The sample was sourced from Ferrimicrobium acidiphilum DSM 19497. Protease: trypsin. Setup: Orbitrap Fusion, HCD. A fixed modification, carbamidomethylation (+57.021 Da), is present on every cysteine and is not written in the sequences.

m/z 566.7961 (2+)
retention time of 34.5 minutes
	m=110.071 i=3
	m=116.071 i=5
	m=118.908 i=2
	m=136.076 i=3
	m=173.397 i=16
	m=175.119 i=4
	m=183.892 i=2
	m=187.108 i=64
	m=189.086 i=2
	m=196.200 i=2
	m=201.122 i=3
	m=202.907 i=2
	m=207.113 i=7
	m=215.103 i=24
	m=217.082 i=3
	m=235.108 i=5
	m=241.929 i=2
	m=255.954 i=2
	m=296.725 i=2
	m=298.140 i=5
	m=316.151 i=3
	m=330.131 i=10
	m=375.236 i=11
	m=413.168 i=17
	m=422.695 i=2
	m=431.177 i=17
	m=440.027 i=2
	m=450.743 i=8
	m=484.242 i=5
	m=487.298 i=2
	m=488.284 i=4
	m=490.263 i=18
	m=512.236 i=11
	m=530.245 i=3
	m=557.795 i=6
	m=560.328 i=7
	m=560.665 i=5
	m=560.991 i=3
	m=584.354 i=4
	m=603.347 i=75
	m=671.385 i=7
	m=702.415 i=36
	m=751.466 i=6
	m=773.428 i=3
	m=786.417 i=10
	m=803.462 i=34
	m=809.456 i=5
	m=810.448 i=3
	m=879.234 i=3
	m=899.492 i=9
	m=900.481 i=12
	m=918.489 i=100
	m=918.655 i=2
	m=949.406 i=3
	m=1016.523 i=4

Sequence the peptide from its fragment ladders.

The 2+ precursor at m/z 566.7961 corresponds to a neutral mass of 1131.578 Da.

y ladder (C-terminus first), start = water + proton (19.018):
y1 175.119: +156.101 = R
y3 375.236: +200.117 = maybe L/I + S, or T + V; order not shown
y4 490.263: +115.027 = D
y5 603.347: +113.084 = L/I
y6 702.415: +99.068 = V
y7 803.462: +101.047 = T
y8 918.489: +115.027 = D
Beyond the last y ion, up to the whole peptide (MH+): 214.10 = maybe D + V; order not shown

The b ions, taken from the N-terminus, build up from a proton (1.007):
b2 215.103: +214.096 = maybe D + V; order not shown
b3 330.131: +115.028 = D
b4 431.177: +101.046 = T
b5 530.245: +99.068 = V

So far the sequence reads {214.096}DTVLD{200.117}R, with masses in place of the unread parts. Any L could be I.

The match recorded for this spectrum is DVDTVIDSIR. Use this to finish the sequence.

214.096 = DV (calculated 214.095)
200.117 = SI (calculated 200.116)
Calculated mass 1131.577 Da; observed 1131.578 Da.

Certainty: firm, 99%
Interpreted peaks: 175.119 (y1) | 375.236 (y3) | 490.263 (y4) | 603.347 (y5) | 702.415 (y6) | 803.462 (y7) | 918.489 (y8) | 215.103 (b2) | 330.131 (b3) | 431.177 (b4) | 530.245 (b5) | 900.481 (y8-H2O) | 450.743 (y8-H2O^2+) | 413.168 (b4-H2O) | 512.236 (b5-H2O) | 187.108 (a2) | 557.795 (prec-H2O^2+) | 189.086 (int(DT-CO)) | 201.122 (int(TV)) | 217.082 (int(DT)) | 298.140 (int(VDT-H2O)) | 316.151 (int(VDT))